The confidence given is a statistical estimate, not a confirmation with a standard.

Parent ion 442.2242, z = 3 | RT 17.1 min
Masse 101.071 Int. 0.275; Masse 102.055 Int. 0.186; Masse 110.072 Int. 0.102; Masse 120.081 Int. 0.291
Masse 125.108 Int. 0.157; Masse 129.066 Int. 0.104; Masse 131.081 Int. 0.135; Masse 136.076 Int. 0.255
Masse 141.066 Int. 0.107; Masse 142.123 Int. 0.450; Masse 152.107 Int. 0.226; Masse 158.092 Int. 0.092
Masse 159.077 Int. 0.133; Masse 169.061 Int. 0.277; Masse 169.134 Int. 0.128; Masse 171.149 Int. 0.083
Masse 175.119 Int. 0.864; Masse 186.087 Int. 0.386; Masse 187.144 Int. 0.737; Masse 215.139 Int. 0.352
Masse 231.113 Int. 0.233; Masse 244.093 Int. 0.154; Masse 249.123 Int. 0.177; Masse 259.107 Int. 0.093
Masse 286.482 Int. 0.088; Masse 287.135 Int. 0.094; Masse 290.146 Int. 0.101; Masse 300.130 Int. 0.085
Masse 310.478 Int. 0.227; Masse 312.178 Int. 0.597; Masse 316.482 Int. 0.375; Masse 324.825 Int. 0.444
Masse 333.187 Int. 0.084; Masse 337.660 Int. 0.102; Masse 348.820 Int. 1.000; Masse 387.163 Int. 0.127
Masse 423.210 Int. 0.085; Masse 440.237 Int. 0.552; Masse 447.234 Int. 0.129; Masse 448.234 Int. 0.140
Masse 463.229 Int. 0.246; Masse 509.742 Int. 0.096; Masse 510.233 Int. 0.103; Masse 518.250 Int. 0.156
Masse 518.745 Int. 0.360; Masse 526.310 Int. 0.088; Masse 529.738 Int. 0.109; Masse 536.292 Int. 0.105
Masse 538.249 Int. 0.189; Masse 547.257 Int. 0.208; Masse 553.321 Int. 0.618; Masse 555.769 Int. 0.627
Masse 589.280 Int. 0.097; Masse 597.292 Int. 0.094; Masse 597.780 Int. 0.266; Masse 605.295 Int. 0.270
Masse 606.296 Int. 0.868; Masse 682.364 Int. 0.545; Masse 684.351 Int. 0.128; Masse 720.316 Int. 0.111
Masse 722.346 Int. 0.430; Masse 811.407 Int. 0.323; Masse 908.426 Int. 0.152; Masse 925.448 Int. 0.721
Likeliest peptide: LTGQNEELQHR
ID confidence: very high
Modified residues: none | Molecular formula: C54H89N19O20 | Calculated mass: 1323.6531 Da | Error: -1.8 ppm | Explained intensity: 60% | Cleavages seen: 9 of 10 | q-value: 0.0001 | Protein match: Cell division coordinator CpoB (ybgF, A0A3G8M3X0) | Precursor neutral mass: 1323.651 Da | Residues whose order the peaks leave open: G3-Q4
Assignments: 101.071 [Q immonium] | 102.055 [E immonium] | 110.072 [H immonium] | 131.081 [int(TG-CO)] | 141.066 [int(TG-H2O)] | 158.092 [y1-NH3] | 159.077 [int(TG)] | 175.119 [y1] | 186.087 [int(GQ)] | 187.144 [a2] | 215.139 [b2] | 244.093 [int(NE)] | 287.135 [int(TGQ)] | 300.130 [int(GQN)] | 312.178 [y2] | 423.210 [y3-NH3] | 440.237 [y3] | 463.229 [y7++] | 518.250 [y8-H2O++] | 518.745 [y8-NH3++] | 536.292 [y4-NH3] | 547.257 [y9-NH3++] | 553.321 [y4] | 555.769 [y9++] | 597.292 [y10-H2O++] | 597.780 [y10-NH3++] | 606.296 [y10++] | 682.364 [y5] | 811.407 [y6] | 908.426 [y7-NH3] | 925.448 [y7]

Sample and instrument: The biological source of the sample is Methylocystis hydrogenophila. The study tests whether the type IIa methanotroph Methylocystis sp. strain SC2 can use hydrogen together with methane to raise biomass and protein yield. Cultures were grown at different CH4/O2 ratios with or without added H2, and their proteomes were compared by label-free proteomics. Sample conditions: strain: SC2; material: cells. The proteins were cleaved with trypsin. Instrument | Q Exactive.